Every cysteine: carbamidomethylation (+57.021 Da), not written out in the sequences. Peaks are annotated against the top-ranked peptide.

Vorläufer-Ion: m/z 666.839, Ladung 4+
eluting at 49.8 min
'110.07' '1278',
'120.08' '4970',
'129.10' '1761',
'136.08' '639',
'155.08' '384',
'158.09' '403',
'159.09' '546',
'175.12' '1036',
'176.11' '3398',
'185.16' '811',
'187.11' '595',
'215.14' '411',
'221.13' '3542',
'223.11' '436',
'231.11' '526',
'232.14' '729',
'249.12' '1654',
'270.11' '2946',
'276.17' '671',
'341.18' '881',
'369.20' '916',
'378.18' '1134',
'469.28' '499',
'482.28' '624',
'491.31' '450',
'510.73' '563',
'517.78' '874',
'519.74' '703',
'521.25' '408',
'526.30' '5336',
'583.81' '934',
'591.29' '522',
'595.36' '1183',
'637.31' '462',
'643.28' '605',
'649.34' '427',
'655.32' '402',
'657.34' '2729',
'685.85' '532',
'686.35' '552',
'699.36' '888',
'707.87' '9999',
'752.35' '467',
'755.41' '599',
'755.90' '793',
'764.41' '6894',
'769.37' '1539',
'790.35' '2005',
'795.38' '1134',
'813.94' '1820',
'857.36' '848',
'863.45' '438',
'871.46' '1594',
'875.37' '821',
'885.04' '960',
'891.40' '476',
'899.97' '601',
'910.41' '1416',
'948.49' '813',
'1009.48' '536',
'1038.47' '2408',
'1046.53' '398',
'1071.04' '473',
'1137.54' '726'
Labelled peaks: 175.12 [y1], 232.14 [y2], 369.20 [y3], 482.28 [y4], 595.36 [y5], 469.28 [y7++], 526.30 [y8++], 583.81 [y9++], 657.34 [y10++], 707.87 [y11++], 764.41 [y12++], 813.94 [y13++], 871.46 [y14++], 899.97 [y15++], 948.49 [y16++], 1071.04 [y18++], 249.12 [b2], 769.37 [b6], 1038.47 [b9], 519.74 [b9++], 1137.54 [b10], 158.09 [y1-NH3], 517.78 [y8-NH3++], 699.36 [y11-NH3++], 755.41 [y12-H2O++], 755.90 [y12-NH3++], 231.11 [b2-H2O], 378.18 [b3-H2O], 637.31 [b5-H2O], 752.35 [b6-NH3], 510.73 [b9-H2O++], 221.13 [a2], 155.08 [int PG], 215.14 [int IT], 270.11 [int PGD], 276.17 [int FK], 521.25 [int FKMN], 110.07 [Imm-H], 120.08 [Imm-F], 159.09 [Imm-W]
Suggested sequence: FTFKMNPGDVITFDNWRLLHGR
ID confidence: 0.99
Mods: none
Elemental formula: C123H182N34O31S
Backbone bonds with an ion: 17 of 21
Protein match: Gamma-butyrobetaine dioxygenase (BBOX1, O75936)
Protein positions: 328-349
Species: Homo sapiens
Stretches of unproven order: F1-T2, F3-K4, M5-N6, W16-R17

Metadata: Sampled organism(s): Homo sapiens. Digestion of the proteins employed trypsin. The fragments were produced by HCD.